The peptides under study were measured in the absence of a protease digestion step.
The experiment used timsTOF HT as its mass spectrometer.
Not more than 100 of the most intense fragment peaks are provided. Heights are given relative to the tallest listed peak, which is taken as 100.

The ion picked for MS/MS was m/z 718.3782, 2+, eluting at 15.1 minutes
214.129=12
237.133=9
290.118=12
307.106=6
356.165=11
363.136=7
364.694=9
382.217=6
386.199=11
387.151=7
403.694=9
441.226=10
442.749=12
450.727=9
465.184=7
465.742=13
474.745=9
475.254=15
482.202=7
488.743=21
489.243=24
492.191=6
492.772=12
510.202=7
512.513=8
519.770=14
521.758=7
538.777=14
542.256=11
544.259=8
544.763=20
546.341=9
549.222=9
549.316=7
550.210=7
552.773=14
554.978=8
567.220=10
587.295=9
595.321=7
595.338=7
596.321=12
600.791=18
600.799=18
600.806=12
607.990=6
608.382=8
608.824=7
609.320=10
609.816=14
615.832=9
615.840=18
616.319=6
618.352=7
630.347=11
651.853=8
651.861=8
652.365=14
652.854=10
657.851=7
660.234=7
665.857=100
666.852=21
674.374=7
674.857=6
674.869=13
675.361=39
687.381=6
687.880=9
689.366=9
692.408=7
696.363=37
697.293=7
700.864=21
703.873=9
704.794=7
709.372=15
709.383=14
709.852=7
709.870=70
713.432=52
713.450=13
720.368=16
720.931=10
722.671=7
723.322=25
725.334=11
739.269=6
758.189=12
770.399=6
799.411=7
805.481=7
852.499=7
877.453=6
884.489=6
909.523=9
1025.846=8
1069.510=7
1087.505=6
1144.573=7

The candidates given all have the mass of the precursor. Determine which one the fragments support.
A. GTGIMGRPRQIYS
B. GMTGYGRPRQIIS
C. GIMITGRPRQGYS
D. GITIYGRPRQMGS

GMTGYGRPRQIIS, choice B. The counts of b and y ions that match are 2 for A, 9 for B, 1 for C and 1 for D.

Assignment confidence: firm, 99%
Interpreted peaks: b3+ 290.118 | b9++ 488.743 | b9++ M+1 489.243 | b5-H2O+ 492.191 | b5+ 510.202 | b10-NH3++ 544.259 | b10++ 552.773 | b6+ 567.220 | b11-NH3++ 600.799 | b11++ 609.320 | b11++ M+1 609.816 | y11-NH3++ 615.832 | b12++ 665.857 | prec-H2O++ 709.372 | prec-NH3++ 709.870 | y6+ 713.432 | b7+ 723.322 | y7-NH3+ 852.499 | y8-NH3+ 909.523 | b10-NH3+ 1087.505